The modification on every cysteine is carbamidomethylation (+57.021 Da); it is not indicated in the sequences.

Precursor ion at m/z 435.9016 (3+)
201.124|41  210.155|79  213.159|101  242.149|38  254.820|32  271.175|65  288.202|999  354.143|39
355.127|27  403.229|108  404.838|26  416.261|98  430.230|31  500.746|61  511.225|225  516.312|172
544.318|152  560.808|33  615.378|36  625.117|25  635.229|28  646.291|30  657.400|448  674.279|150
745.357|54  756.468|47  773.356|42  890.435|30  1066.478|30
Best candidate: QGADRYVLDLR
Certainty: 99%
PTMs: none; Theoretical neutral mass: 1304.6837 Da; Error: -0.6 ppm; Bonds covered: 5 of 10; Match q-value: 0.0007; Observed mass: 1304.683 Da
Ions assigned:
288.202 → y2 +LR
403.229 → y3 +D
516.312 → y4 +L
615.378 → y5 +V
560.808 → y9^2
271.175 → y2-NH3
354.143 → b4-H2O
355.127 → b4-NH3
511.225 → b5-NH3
773.356 → b7-NH3
500.746 → b9-H2O^2
213.159 → int. VL

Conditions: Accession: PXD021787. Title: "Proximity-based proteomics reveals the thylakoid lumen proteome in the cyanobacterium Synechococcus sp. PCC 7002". The study covers Synechococcus sp. and Picosynechococcus sp. PCC 7002. APEX2 proximity labelling was used to map the thylakoid lumen proteome of the cyanobacterium Synechococcus sp. PCC 7002. Biotinylated proteins from cells expressing lumen-targeted PsbU-APEX2 were compared with those from cells expressing cytoplasmic GFP-APEX2 (two independent samples each) by label-free proteomics. Sample conditions: strain: PCC 7002; material: cells; medium: A+ medium, 37 °C, continuous light; treatment: biotin-phenol 2.5 mM 30 min then H2O2 10 mM 1 min (APEX2 labelling); extract: streptavidin enrichment of biotinylated proteins, on-bead trypsin digest. Proteolytic enzyme: trypsin. Instrument: Q Exactive HF-X. Fragment peaks have been charge-reduced to 1+ wherever their charge could be determined.